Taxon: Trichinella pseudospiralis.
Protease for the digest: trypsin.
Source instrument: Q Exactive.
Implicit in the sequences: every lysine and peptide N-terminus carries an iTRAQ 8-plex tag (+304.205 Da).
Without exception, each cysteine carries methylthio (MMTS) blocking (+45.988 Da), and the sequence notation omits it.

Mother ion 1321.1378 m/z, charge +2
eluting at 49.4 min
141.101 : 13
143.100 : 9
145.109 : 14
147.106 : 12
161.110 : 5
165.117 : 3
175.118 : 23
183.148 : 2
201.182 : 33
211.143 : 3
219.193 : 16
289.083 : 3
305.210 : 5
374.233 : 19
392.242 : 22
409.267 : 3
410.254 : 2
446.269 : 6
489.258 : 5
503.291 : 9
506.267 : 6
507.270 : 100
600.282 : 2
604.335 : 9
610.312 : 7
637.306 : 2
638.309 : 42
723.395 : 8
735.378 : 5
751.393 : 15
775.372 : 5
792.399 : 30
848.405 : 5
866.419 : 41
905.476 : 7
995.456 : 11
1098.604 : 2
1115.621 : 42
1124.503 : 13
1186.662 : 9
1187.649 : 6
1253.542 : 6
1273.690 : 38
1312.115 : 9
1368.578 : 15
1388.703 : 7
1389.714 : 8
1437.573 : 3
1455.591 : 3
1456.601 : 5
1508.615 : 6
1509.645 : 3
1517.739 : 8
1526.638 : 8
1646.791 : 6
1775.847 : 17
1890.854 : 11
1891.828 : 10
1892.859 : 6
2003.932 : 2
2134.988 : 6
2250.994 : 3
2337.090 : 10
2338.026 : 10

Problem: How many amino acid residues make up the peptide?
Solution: 22 residues in total.

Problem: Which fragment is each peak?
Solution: 175.118 y1 +R, 446.269 y4 +GTL, 503.291 y5 +G, 604.335 y6 +T, 735.378 y7 +M, 792.399 y8 +G, 905.476 y9 +I, 1115.621 y11 +PL, 1186.662 y12 +A, 1273.690 y13 +S, 1388.703 y14 +D, 1517.739 y15 +E, 1646.791 y16 +E, 1775.847 y17 +E, 1890.854 y18 +D, 2003.932 y19 +I, 2134.988 y20 +M, 392.242 b1 +S, 507.270 b2 +D, 638.309 b3 +M, 751.393 b4 +I, 866.419 b5 +D, 995.456 b6 +E, 1124.503 b7 +E, 1253.542 b8 +E, 1368.578 b9 +D, 1455.591 b10 +S, 1526.638 b11 +A, 775.372 y8-NH3, 1098.604 y11-NH3, 489.258 b2-H2O, 848.405 b5-H2O, 1437.573 b10-H2O, 1508.615 b11-H2O, 610.312 a3, 723.395 a4, 1312.115 prec-H2O^2, 183.148 int PL-CO, 211.143 int PL, 305.210 whole tag, 1389.714 y14 M+1, 1456.601 b10 M+1

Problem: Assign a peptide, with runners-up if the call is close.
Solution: {"SDMIDEEEDSAPLIGMTGGTLR": 0.99}